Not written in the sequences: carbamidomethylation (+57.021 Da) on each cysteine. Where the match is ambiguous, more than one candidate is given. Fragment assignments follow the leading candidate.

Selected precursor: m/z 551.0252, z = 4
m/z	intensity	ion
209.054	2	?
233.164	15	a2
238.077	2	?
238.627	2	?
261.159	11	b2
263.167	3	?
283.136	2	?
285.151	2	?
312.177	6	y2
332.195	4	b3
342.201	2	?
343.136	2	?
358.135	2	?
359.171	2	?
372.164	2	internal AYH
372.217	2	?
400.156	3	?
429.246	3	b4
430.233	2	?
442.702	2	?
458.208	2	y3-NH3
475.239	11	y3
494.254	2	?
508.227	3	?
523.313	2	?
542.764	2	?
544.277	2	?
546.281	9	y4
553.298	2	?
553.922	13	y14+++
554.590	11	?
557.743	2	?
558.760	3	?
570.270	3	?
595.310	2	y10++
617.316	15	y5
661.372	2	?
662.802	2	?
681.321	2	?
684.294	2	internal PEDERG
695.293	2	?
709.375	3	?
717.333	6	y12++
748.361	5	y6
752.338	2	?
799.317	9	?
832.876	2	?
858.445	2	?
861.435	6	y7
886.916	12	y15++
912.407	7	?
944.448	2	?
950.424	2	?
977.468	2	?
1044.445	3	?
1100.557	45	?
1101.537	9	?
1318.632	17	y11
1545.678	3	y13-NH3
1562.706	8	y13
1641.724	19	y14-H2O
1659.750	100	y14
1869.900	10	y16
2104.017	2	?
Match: FLAPIPEDERGDLMAAYHR
Estimated confidence: 99%
Monoisotopic mass: 2200.0735 Da
Precursor error: -0.8 ppm
Share of listed intensity explained: 64%
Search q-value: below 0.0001
Source protein: Proline iminopeptidase (CCNA_01285, A0A0H3C7R9)
Position in protein: 176-194
Residues whose order the peaks leave open: F1-L2, R10-D12, H18-R19

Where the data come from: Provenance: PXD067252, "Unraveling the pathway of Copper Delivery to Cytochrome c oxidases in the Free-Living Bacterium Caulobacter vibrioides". Biological source: Caulobacter vibrioides NA1000. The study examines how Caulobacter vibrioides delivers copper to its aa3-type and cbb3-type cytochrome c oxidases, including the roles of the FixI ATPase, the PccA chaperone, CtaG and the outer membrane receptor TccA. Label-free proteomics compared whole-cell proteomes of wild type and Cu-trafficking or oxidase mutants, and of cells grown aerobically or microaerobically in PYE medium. Experimental condition: strain: NA1000; material: whole cells. Protease for the digest: trypsin. Measured on timsTOF Pro.